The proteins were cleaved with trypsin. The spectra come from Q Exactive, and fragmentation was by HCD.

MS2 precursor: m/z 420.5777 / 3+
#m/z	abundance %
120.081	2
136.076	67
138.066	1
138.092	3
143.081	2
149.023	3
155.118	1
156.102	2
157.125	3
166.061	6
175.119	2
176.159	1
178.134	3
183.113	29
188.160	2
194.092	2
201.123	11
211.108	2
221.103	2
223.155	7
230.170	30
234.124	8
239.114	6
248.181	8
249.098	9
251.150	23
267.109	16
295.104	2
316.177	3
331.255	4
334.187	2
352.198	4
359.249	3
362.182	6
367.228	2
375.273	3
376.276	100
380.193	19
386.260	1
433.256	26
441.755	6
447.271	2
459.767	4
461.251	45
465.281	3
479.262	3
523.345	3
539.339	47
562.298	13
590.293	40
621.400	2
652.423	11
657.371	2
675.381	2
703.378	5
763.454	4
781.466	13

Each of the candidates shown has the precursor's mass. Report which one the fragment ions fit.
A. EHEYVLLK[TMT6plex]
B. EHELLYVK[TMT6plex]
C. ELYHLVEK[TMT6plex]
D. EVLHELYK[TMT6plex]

D

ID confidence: 99%
Fragment annotation: 136.076 [immonium Y]; 201.123 [a2]; 211.108 [b2-H2O]; 223.155 [int(LH-CO)]; 230.170 [whole tag]; 239.114 [int(HE-CO)]; 249.098 [int(HE-H2O)]; 251.150 [int(LH)]; 267.109 [int(HE)]; 359.249 [y1-NH3]; 362.182 [int(LHE-H2O)]; 376.276 [y1]; 380.193 [int(LHE)]; 459.767 [y5(2+)]; 461.251 [b4-H2O]; 479.262 [b4]; 539.339 [y2]; 590.293 [b5-H2O]; 652.423 [y3]; 703.378 [b6-H2O]; 763.454 [y4-H2O]; 781.466 [y4]